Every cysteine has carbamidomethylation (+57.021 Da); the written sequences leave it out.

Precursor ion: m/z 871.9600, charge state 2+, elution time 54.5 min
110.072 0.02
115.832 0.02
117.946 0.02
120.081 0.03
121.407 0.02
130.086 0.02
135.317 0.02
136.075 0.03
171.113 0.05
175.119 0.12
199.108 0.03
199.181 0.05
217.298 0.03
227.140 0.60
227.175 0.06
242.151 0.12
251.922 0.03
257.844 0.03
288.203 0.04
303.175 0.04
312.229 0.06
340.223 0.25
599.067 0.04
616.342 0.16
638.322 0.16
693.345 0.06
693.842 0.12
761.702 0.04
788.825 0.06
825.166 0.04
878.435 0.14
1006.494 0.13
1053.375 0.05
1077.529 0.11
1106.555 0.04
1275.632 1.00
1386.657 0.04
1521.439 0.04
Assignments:
1275.63 → y11
227.14 → b2
340.22 → b3
616.34 → y5
638.32 → y11(2+)
878.44 → y7
1006.49 → y8
242.15 → int(LQ)
175.12 → y1
693.84 → y12-NH3(2+)
1077.53 → y9
693.35 → y12-H2O(2+)
312.23 → a3
227.18 → int(LL)
199.18 → int(LL-CO)
171.11 → int(PT-CO)
1386.66 → y12-NH3
288.20 → y2
199.11 → int(PT)
120.08 → imm F
Best match: [Acetyl]-ALLQPTAQFDAQELR, probability 99%
PTMs: acetylation on the N-terminus
Calculated monoisotopic mass: 1741.8999 Da
Precursor mass error: +3.2 ppm
Explained intensity: 86%
Backbone bonds with an ion: 9 of 14
Protein's organism: Homo sapiens
Residues the ladder does not order: A1-L2, P5-T6, F9-D10, A11-E13

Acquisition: Sample organism: Homo sapiens. Peptide fragmentation: HCD.